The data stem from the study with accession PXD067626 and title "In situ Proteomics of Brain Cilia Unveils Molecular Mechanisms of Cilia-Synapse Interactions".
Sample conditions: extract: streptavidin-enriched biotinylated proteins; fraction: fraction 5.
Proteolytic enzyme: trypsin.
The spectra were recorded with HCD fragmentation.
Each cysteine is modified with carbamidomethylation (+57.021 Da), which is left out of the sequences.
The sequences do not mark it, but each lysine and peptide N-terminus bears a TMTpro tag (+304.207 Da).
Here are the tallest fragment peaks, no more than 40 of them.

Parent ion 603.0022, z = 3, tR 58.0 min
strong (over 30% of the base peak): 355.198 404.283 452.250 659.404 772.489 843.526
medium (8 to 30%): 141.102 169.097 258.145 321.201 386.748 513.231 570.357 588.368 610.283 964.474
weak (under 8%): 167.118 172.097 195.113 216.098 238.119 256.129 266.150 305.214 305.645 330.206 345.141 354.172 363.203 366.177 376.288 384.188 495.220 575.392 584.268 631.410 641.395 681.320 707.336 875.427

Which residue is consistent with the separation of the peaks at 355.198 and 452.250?
The distance between the peaks is 97.052, which fits the residue mass of proline (P), 97.053.

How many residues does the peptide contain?
The peptide has 16 residues.

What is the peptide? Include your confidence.
VPSALAPASQEPPPAA (high, 99%)

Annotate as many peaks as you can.
659.40: b4
452.25: y5
404.28: b1
843.53: b6
355.20: y4
772.49: b5
258.15: y3
610.28: internal PASQEP
513.23: internal PASQE
169.10: internal AP
570.36: b3-18
588.37: b3
141.10: internal AP-28
964.47: y10
376.29: a1
384.19: internal PASQ
363.20: internal PPPA
195.11: internal PP
256.13: internal PSA
641.40: b4-18
266.15: internal PPA
216.10: internal SQ
631.41: a4
305.21: intact tag
167.12: internal PP-28
238.12: internal PSA-18
345.14: internal SQE

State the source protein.
Dynamin-1-like protein (Dnm1l, Q8K1M6), residues 536 to 551.

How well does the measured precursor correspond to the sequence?
The m/z calculates to 603.0022, so the error is 0.0 ppm.

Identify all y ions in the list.
y3, y4, y5 and y10.

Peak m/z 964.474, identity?
The peak at m/z 964.474 is assigned to y10, which represents the last 10 residues (PASQEPPPAA), charge 1+.